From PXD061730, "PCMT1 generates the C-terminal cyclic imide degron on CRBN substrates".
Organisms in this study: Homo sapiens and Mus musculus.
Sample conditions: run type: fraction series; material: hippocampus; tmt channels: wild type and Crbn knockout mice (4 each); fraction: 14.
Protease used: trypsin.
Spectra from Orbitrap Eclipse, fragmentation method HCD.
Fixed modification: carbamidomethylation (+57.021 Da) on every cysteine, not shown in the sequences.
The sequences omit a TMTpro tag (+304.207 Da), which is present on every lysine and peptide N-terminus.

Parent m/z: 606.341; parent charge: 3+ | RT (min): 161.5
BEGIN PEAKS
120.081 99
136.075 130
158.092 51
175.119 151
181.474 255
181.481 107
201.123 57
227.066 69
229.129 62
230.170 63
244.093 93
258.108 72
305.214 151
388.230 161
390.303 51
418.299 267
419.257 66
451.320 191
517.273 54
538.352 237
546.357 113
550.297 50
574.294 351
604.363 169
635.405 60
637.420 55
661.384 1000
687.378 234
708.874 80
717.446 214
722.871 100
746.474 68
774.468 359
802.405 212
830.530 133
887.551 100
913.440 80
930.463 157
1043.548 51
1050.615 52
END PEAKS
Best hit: LQDLLQDLGEAAAR
How sure: 99%
Monoisotopic mass: 1816.0015 Da; Share of listed intensity explained: 64%; Bond coverage: 11 of 13; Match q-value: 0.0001; From protein: Hexosaminidase D (Hexd, Q3U4H6); Residues: 458-471; Species: Mus musculus; Measured neutral mass: 1816.001 Da; Residues the ladder does not order: none
Annotation:
| m/z | ion |
|---|---|
| 158.092 | y1-NH3 |
| 175.119 | y1 |
| 229.129 | y2-NH3 |
| 244.093 | internal-QD |
| 258.108 | internal-GEA |
| 305.214 | intact tag |
| 388.230 | y4 |
| 390.303 | a1 |
| 418.299 | b1 |
| 517.273 | y5 |
| 546.357 | b2 |
| 574.294 | y6 |
| 661.384 | b3 |
| 687.378 | y7 |
| 746.474 | a4 |
| 774.468 | b4 |
| 802.405 | y8 |
| 887.551 | b5 |
| 913.440 | y9-NH3 |
| 930.463 | y9 |
| 1043.548 | y10 |